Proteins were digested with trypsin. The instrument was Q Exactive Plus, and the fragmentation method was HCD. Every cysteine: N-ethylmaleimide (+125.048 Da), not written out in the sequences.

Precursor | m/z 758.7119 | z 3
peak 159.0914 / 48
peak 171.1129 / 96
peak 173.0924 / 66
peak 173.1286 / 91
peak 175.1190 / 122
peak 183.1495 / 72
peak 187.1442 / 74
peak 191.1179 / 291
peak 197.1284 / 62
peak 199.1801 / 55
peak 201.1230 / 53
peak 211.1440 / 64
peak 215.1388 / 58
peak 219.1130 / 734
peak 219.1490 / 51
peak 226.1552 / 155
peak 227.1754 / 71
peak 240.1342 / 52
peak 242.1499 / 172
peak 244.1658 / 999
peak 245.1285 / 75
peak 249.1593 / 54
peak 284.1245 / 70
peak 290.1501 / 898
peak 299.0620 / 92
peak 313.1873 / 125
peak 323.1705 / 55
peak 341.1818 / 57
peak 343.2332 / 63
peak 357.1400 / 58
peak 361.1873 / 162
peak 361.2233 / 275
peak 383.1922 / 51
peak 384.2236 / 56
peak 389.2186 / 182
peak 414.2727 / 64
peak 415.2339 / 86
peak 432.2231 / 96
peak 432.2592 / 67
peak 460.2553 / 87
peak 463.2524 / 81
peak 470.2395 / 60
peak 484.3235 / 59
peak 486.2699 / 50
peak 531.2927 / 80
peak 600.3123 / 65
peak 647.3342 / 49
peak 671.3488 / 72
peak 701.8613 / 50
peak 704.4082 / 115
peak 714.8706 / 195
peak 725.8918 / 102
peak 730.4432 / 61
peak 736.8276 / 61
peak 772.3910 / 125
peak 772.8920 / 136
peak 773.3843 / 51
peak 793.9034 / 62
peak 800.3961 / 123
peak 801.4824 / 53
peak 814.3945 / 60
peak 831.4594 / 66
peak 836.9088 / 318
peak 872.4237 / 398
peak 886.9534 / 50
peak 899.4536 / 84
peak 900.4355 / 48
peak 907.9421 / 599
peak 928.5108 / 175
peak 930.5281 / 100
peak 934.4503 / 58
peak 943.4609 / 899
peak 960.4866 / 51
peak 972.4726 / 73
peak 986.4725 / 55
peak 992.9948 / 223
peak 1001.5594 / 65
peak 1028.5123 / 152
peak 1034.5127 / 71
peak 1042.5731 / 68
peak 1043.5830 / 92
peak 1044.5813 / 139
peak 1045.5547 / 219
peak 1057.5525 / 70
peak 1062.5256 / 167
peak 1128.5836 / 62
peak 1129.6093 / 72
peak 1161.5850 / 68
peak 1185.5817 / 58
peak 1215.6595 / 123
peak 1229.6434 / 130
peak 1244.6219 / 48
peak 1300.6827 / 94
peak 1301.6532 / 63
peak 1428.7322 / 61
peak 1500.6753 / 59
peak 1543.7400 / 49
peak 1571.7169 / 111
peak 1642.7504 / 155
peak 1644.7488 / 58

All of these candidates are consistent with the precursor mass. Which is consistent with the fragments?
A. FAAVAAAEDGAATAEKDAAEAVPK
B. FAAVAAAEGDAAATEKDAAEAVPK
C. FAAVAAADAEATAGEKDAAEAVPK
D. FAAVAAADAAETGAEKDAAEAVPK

A. Ion types: b and y; matched: 22 for A, 20 for B, 16 for C and 17 for D.

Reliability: 0.99
Annotated peaks:
y2: 244.1658
y20 2+: 943.4609
b3: 290.1501
b2: 219.1130
y19 2+: 907.9421
y18 2+: 872.4237
y17 2+: 836.9088
a2: 191.1179
a4: 361.2233
y21 2+: 992.9948
y15 2+: 714.8706
b4: 389.2186
y9: 928.5108
internal AAV: 242.1499
y2-H2O: 226.1552
y22 2+: 1028.5123
y16 2+ isotope: 772.8920
y12: 1229.6434
internal AAVA: 313.1873
y16 2+: 772.3910
internal AV: 171.1129
y13: 1300.6827
b5: 460.2553
b6: 531.2927
y10: 1057.5525
a5: 432.2592
internal AT: 173.0924
y4: 414.2727
y3: 343.2332
internal VP: 197.1284
y11: 1128.5836
y15: 1428.7322
y20-H2O 2+: 934.4503